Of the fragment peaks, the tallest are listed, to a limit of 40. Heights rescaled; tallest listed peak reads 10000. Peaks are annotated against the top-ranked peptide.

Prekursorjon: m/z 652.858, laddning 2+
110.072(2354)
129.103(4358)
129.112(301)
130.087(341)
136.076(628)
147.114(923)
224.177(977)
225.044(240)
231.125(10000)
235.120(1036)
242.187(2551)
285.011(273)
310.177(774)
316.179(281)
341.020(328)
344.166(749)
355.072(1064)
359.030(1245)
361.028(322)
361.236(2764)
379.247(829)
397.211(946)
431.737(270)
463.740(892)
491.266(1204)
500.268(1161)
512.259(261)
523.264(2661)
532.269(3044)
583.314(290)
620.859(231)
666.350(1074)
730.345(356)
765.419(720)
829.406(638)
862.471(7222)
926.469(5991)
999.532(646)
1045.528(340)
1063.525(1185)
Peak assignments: y1 +K (147.114); y2 +Y (310.177); y3 +S (397.211); y5 +SV (583.314); y6 +M(ox) (730.345); y7 +V (829.406); y8 +P (926.469); y8++ (463.740); y9 +H (1063.525); y9++ (532.269); b2 +LK (242.187); b3 +H (379.247); y1-H2O (129.103); y1-NH3 (130.087); y6-CH4SO (666.350); y7-CH4SO (765.419); y8-CH4SO (862.471); y8-CH4SO++ (431.737); y9-CH4SO (999.532); y9-H2O (1045.528); y9-CH4SO++ (500.268); y9-H2O++ (523.264); b2-H2O (224.177); b3-H2O (361.236); prec-CH4SO++ (620.859); HP internal (235.120); PVM(ox) internal (344.166); imm H (110.072); imm Y (136.076)
Proposed peptide: LKHPVM(ox)SVSYK (prob. 99%)
Modified residues: oxidation on M6; Formula: C59H97N15O16S; Cleavages seen: 8 of 10; Species: Homo sapiens; Stretches of unproven order: L1-K2, S7-V8

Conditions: The sample analysed here came from Homo sapiens. The proteins underwent trypsin digestion. Fragmentation type: HCD.